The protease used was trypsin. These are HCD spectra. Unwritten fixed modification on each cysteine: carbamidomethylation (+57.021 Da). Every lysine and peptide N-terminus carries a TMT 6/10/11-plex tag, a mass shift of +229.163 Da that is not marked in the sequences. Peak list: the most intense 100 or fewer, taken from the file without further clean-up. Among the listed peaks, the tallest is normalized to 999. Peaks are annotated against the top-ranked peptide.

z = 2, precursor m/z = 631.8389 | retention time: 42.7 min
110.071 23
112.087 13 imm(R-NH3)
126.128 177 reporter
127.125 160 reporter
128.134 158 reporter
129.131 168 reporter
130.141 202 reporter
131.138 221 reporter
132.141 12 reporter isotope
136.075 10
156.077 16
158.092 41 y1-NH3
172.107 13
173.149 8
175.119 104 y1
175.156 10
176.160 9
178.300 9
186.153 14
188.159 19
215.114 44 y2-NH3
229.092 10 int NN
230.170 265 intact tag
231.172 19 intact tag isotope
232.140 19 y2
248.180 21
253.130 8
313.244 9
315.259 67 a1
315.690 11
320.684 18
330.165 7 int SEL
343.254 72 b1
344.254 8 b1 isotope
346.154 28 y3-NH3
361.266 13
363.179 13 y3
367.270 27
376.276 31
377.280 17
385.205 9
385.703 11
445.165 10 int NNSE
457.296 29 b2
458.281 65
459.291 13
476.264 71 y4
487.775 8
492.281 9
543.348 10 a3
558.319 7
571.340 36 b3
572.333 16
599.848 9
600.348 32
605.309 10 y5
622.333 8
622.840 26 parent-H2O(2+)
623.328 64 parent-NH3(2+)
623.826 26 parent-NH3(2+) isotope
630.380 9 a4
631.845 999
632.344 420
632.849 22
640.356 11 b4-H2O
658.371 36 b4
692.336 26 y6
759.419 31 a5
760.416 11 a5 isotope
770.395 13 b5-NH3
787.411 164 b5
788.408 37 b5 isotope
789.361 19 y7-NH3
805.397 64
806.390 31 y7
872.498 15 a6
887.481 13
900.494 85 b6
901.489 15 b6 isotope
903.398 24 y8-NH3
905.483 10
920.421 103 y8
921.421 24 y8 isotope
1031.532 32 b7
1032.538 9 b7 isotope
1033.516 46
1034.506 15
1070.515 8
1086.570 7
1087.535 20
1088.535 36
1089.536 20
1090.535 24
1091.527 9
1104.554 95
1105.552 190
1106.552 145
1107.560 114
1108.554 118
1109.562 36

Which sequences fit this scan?
LNNSELMGR
Estimated confidence: 99%

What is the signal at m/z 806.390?
At m/z 806.390 the ion is y7, which denotes the last 7 residues (NSELMGR), charge 1+.

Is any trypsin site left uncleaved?
No.

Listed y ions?
y1, y2, y3, y4, y5, y6, y7 and y8.